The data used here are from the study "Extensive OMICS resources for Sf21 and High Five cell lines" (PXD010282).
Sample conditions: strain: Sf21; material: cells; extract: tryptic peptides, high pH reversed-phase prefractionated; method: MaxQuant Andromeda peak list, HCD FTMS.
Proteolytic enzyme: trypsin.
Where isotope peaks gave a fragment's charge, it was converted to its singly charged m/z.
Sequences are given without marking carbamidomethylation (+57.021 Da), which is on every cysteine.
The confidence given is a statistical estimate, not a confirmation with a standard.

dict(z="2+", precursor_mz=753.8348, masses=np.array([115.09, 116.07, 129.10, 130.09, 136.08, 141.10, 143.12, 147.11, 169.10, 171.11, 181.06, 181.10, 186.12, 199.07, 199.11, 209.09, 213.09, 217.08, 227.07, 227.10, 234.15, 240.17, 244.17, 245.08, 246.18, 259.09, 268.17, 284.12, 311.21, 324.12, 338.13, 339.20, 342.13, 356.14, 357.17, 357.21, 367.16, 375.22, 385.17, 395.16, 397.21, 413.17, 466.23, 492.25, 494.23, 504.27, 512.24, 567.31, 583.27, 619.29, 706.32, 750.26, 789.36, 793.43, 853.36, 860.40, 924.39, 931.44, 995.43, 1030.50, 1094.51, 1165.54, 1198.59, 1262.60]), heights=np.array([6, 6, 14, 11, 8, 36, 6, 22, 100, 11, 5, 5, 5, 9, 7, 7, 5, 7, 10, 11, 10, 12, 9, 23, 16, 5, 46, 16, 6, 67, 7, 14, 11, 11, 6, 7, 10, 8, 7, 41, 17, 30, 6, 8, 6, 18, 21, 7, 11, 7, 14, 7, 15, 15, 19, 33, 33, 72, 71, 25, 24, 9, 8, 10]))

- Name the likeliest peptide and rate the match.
  EDPAVAAM[Oxidation]SDEEVK
Match probability: 99%

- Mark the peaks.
  int PA (169.10), y9-CH4SO (931.44), y9 (995.43), b3-H2O (324.12), int PAV (268.17), b4-H2O (395.16), int PA-CO (141.10), y8-CH4SO (860.40), y8 (924.39), b4 (413.17), y10-CH4SO (1030.50), y10 (1094.51), b2 (245.08), y1 (147.11), b5 (512.24), y7 (853.36), y4 (504.27), y2 (246.18), int DPA (284.12), y7-CH4SO (789.36), y6 (706.32), int PAVA (339.20), y1-H2O (129.10), int AV (171.11), b3 (342.13), y1-NH3 (130.09), b6 (583.27), b2-H2O (227.07), y12 (1262.60), y11 (1165.54), y12-CH4SO (1198.59), y3 (375.22), y3-H2O (357.21), y5 (619.29), a2 (217.08), a4 (385.17), int AV-CO (143.12), int DP (213.09), int EE (259.09)

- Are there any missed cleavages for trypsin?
  Missed cleavages: none.

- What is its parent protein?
  RNA helicase (LOC118281703, A0A9R0DKA0, Spodoptera frugiperda), residues 218 to 231; number of other genes with the same peptide: 1.

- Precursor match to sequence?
  Theoretical m/z 753.8351; mass error -0.3 ppm.

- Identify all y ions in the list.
  y1, y2, y3, y4, y5, y6, y7, y8, y9, y10, y11 and y12.